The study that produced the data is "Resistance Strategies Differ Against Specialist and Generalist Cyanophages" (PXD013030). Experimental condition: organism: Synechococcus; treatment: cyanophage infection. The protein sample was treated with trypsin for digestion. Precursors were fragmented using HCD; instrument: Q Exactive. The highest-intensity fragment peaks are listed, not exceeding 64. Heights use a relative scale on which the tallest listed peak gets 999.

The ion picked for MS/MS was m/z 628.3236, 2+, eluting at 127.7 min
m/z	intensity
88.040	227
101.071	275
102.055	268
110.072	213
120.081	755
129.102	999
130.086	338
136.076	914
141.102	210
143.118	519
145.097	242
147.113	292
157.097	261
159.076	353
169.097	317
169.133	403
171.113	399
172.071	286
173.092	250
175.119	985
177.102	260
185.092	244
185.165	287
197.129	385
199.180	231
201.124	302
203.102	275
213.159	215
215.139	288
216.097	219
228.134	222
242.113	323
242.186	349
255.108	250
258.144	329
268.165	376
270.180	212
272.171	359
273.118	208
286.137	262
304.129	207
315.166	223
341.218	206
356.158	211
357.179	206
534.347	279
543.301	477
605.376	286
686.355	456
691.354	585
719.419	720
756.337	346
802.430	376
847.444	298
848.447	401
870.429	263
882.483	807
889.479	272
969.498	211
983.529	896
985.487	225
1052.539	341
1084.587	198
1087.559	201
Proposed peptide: NGTTYNAFLVR [99%]
PTMs: none; Theoretical neutral mass: 1254.6357 Da; Measured neutral mass: 1254.633 Da; Order taken from the database: N1-G2, A7-V10
Annotated peaks:
88.040	227	unknown
101.071	275	unknown
102.055	268	unknown
110.072	213	unknown
120.081	755	immonium F
129.102	999	unknown
130.086	338	unknown
136.076	914	immonium Y
141.102	210	unknown
143.118	519	unknown
145.097	242	unknown
147.113	292	unknown
157.097	261	unknown
159.076	353	unknown
169.097	317	unknown
169.133	403	unknown
171.113	399	unknown
172.071	286	b2
173.092	250	unknown
175.119	985	y1
177.102	260	unknown
185.092	244	unknown
185.165	287	unknown
197.129	385	unknown
199.180	231	unknown
201.124	302	unknown
203.102	275	unknown
213.159	215	unknown
215.139	288	unknown
216.097	219	unknown
228.134	222	unknown
242.113	323	unknown
242.186	349	unknown
255.108	250	b3-H2O
258.144	329	unknown
268.165	376	unknown
270.180	212	unknown
272.171	359	unknown
273.118	208	b3
286.137	262	unknown
304.129	207	unknown
315.166	223	unknown
341.218	206	unknown
356.158	211	b4-H2O
357.179	206	unknown
534.347	279	unknown
543.301	477	unknown
605.376	286	y5
686.355	456	unknown
691.354	585	unknown
719.419	720	y6
756.337	346	unknown
802.430	376	unknown
847.444	298	unknown
848.447	401	unknown
870.429	263	unknown
882.483	807	y7
889.479	272	unknown
969.498	211	unknown
983.529	896	y8
985.487	225	unknown
1052.539	341	unknown
1084.587	198	y9
1087.559	201	unknown